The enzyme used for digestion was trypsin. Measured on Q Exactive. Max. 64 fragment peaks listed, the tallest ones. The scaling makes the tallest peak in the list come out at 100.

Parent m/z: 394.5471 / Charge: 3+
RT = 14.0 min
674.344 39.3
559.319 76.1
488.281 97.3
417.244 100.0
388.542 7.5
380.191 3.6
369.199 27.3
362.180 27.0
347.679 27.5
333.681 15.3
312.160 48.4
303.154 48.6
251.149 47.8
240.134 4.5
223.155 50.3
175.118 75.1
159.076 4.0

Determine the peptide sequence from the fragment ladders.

Precursor: m/z 394.5471; charge: 3+; neutral mass: 1180.619 Da.

Take water plus a proton (19.018) as the start and read the y series from the C-terminus:
y1 175.118: +156.100 = R
y3 417.244: +242.126 = perhaps E + L/I, or K + N (order unknown)
y4 488.281: +71.037 = A
y5 559.319: +71.038 = A
y6 674.344: +115.025 = D
MH+ exceeds the last y ion by 507.28, corresponding to an open gap

The b series is read from the N-terminus and starts from a proton (1.007):
b2 251.149: +250.142 = perhaps H + L/I (order unknown)
b3 380.191: +129.042 = E

b 380.191 plus y 674.344 differs from the neutral mass plus two protons by 128.10 = K

From these steps alone: [gap 250.142]EKDAA[gap 242.126]R.

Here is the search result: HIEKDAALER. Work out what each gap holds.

250.142 Da is HI, whose residues add up to 250.143.
242.126 Da is LE, whose residues add up to 242.127.
Calculated mass 1180.620 Da; observed 1180.619 Da.

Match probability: 99%
Assignments:
417.244	y3+
488.281	y4+
559.319	y5+
175.118	y1+
223.155	a2+
303.154	b5-H2O++
312.160	b5++
251.149	b2+
674.344	y6+
347.679	b6++
362.180	b3-H2O+
388.542	precursor-H2O+++
380.191	b3+